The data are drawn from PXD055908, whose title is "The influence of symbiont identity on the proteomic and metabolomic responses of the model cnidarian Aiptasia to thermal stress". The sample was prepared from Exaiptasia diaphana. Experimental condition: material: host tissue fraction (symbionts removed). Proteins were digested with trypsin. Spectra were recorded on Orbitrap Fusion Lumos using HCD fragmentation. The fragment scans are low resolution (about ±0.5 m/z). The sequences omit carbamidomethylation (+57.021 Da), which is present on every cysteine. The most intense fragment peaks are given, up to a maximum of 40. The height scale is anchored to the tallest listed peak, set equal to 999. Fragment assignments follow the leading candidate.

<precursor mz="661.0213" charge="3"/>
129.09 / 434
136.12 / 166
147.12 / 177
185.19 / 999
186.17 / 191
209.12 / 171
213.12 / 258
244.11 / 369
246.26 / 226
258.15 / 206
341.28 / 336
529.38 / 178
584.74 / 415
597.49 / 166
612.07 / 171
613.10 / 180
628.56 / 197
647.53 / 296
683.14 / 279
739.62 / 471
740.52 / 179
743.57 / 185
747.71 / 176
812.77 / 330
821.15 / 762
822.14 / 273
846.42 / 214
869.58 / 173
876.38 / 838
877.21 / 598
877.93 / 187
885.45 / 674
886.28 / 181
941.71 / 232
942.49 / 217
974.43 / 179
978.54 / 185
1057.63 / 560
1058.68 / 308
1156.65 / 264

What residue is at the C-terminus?
K, that is, lysine.

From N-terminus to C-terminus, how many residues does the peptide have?
18 residues long.

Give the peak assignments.
y1 147.12; y6 743.57; y10 1057.63; y10 2+ 529.38; y11 1156.65; y12 2+ 647.53; y13 2+ 683.14; y14 2+ 739.62; y15 2+ 821.15; y17 2+ 941.71; b2 213.12; b3 341.28; y1-H2O 129.09; y2-H2O 258.15; a2 185.19; immonium Y 136.12; y10 13C 1058.68

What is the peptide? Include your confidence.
{"VIQYLAHVSGGLSHKDEK": "firm, 99%"}